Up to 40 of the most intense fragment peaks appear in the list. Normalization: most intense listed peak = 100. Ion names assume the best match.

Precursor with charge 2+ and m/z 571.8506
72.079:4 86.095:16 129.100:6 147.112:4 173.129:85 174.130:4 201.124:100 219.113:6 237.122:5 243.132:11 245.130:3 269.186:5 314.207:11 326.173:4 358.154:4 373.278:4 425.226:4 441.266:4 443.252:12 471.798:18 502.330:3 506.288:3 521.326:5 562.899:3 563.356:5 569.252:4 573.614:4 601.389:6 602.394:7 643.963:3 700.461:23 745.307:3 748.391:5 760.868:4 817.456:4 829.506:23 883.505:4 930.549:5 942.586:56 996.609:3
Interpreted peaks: 72.079: V immonium, 86.095: L/I immonium, 147.112: y1, 173.129: a2, 174.130: a2 M+1, 201.124: b2, 243.132: internal LE, 314.207: b3, 373.278: y3, 443.252: b4, 471.798: y8^2, 502.330: y4, 521.326: y9^2, 601.389: y5, 700.461: y6, 829.506: y7, 883.505: b8, 942.586: y8, 996.609: b9
Sequences that fit:
1. TVLEVVELIK 0.99
Mods: none | Formula: C53H95N11O16 | Precursor error: -8.0 ppm | Intensity explained: 81% | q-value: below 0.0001 | Protein's organism: Pseudomonas putida | Stretches of unproven order: none

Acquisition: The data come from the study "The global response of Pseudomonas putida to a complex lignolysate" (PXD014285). Source organism: Pseudomonas putida KT2440. Sample details: strain: KT2440; material: cell pellet; time: 10 hours. Protein cleavage by trypsin. MS used: 6550 iFunnel Q-TOF LC/MS.